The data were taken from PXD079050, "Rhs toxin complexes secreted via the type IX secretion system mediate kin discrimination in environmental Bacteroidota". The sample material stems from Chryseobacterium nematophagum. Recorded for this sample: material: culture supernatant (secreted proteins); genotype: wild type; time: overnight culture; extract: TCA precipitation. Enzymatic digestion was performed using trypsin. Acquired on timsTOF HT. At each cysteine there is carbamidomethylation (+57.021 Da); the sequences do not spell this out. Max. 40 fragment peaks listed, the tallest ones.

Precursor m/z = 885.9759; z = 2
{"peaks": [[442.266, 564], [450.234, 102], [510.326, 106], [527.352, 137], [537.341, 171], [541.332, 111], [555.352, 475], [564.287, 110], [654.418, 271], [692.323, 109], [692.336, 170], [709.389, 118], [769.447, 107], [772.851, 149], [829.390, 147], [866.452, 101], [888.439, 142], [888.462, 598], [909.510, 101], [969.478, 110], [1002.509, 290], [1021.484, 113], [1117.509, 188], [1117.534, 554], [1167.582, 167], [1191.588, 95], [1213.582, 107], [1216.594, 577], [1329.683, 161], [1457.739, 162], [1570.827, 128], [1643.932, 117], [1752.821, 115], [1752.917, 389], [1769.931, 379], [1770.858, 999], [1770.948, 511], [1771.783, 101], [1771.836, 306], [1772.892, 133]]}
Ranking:
#1 LSLQIVDNPVQNGM(ox)VK 99%
PTMs: oxidation on M14
Bonds covered: 10 of 15
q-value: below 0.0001
Measured neutral mass: 1769.937 Da
Fragment ions:
m/z 442.266: b4
m/z 450.234: y4
m/z 527.352: a5
m/z 537.341: b5-H2O
m/z 555.352: b5
m/z 564.287: y5
m/z 654.418: b6
m/z 692.336: y6
m/z 769.447: b7
m/z 866.452: b8-NH3
m/z 888.462: y8
m/z 1002.509: y9
m/z 1117.534: y10
m/z 1216.594: y11
m/z 1329.683: y12
m/z 1457.739: y13
m/z 1570.827: y14
m/z 1770.948: prec